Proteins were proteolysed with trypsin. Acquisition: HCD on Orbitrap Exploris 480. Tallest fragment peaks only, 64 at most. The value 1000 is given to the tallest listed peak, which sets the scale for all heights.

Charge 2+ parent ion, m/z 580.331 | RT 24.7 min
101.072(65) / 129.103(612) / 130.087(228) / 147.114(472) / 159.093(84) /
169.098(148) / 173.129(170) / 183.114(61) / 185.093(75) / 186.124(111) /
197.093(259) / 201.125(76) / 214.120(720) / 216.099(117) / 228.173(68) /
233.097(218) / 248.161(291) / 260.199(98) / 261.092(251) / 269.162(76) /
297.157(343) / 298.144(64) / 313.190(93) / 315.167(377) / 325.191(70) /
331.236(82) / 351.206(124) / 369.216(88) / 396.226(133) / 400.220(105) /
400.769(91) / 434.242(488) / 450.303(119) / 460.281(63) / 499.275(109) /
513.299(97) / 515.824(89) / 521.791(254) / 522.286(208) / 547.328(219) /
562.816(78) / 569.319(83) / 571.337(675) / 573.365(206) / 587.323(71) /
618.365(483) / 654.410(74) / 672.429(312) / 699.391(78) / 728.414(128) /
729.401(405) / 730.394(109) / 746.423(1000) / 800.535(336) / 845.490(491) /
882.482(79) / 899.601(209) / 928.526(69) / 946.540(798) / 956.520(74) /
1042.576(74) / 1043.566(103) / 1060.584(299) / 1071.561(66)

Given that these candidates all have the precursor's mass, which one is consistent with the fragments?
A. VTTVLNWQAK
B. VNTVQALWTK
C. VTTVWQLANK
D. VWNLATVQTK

Answer: B, VNTVQALWTK. Matched fragment ions of the b and y series: 3 for A, 11 for B, 4 for C and 3 for D.

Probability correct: 99%
Marked peaks: {"y6": 746.423, "y8": 946.540, "b2": 214.120, "y1-18": 129.103, "y7": 845.490, "y3": 434.242, "y5": 618.365, "y1": 147.114, "y6-17": 729.401, "b3": 315.167, "b3-18": 297.157, "y9": 1060.584, "y2": 248.161, "b2-17": 197.093, "y9-18^2": 521.791, "y1-17": 130.087, "y4": 547.328, "y9-17^2": 522.286, "internal-TV-28": 173.129, "b4-18": 396.226, "y6-18": 728.414, "internal-NT": 216.099, "a2": 186.124, "internal-TVQA": 400.220, "y9-17": 1043.566, "internal-QAL": 313.190, "Imm-W": 159.093, "internal-TV": 201.125, "y9-18": 1042.576, "y8-18": 928.526, "Imm-Q": 101.072, "b3-17": 298.144, "internal-TV-18": 183.114}
Probably co-isolated: EMVKVLEALK (2+), giving y2 260.199, b2 261.092, y3 331.236, y4 460.281, y5 573.365, b5 587.323, y6 672.429, y8 899.601